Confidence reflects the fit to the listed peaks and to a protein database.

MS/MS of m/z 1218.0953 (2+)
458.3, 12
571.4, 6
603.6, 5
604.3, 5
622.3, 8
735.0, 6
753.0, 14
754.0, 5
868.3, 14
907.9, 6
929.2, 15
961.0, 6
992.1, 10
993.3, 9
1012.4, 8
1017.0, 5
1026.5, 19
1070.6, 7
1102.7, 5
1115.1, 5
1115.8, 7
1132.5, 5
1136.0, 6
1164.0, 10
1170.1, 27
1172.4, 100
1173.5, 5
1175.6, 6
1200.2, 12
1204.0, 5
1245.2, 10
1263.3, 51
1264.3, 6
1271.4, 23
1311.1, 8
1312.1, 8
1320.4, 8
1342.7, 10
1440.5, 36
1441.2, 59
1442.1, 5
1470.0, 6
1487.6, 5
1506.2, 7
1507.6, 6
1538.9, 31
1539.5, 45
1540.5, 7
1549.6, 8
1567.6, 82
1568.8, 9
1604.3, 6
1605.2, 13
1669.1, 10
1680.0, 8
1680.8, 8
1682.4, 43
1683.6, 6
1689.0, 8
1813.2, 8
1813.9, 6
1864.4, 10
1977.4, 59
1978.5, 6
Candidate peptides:
  ETYEVMDPQAVGWGATELPLTK: 99%
Modifications: none
Calculated mass: 2434.1726 Da
Precursor error: +1.4 ppm
Share of listed intensity explained: 53%
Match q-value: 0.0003
Order taken from the database: E1-V5, P8-Q9, G14-E17, P19-K22
Marked peaks:
m/z 1172.4: y11
m/z 1567.6: y15
m/z 1977.4: b18
m/z 1263.3: b11
m/z 1682.4: y16
m/z 1271.4: y12
m/z 929.2: y9
m/z 753.0: b6
m/z 458.3: y4
m/z 1164.0: b10
m/z 1245.2: b11-H2O
m/z 1342.7: y13
m/z 1864.4: b17
m/z 1568.8: y15 13C
m/z 1549.6: y15-H2O
m/z 622.3: b5
m/z 1320.4: b12
m/z 1012.4: y19-H2O 2+
m/z 735.0: b6-H2O
m/z 1683.6: y16 13C
m/z 1264.3: b11 13C
m/z 1978.5: b18 13C
m/z 754.0: b6 13C
m/z 1173.5: y11 13C

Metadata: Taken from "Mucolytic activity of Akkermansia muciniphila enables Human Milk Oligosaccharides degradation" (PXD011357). Taxonomy: Akkermansia muciniphila ATCC BAA-835. The study asks whether Akkermansia muciniphila can grow on human milk and degrade human milk oligosaccharides using its mucin-degrading enzymes. Label-free proteomics compared cells grown in basal medium with purified mucin (15 h) against cells grown with 10% human milk (48 h), with 4 biological replicates each and each gel lane cut into three slices. Conditions of this sample: strain: Muc T (ATCC BAA-835); material: cells; genotype: wild type; medium: basal medium with 0.5% purified mucin; time: 15 h. Protease for the digest: trypsin. MS/MS on LTQ Orbitrap, fragmentation by CID. Fragment m/z values are accurate only to about 0.5.